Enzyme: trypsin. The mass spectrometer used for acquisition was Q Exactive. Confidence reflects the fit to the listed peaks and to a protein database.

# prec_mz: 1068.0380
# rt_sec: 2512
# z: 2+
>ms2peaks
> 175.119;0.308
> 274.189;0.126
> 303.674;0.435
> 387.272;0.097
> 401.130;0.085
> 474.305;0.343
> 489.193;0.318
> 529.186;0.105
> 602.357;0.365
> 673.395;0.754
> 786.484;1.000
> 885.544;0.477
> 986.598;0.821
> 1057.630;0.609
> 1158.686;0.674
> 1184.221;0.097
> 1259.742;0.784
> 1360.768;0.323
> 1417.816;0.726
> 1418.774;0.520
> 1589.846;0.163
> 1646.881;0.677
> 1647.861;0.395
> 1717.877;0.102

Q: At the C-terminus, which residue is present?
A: Arginine, symbol R.

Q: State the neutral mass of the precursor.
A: That works out to 2134.061 Da: (m/z − 1.00728) × 2.

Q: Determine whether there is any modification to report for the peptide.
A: Affirmative: carbamidomethylation on D7.

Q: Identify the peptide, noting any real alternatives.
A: TSDNAGD(+57.02)GTTTATVLAQSIVR (confidence 90%)

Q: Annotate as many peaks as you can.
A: y1 at 175.12; y2 at 274.19; y3 at 387.27; b4-NH3 at 401.13; y4 at 474.31; b5 at 489.19; b6-NH3 at 529.19; y5 at 602.36; y6 at 673.40; y7 at 786.48; y8 at 885.54; y9 at 986.60; y10 at 1057.63; y11 at 1158.69; y12 at 1259.74; y13 at 1360.77; y14 at 1417.82; y15 at 1589.85; y16 at 1646.88; y17 at 1717.88

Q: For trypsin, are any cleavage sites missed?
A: The peptide contains none.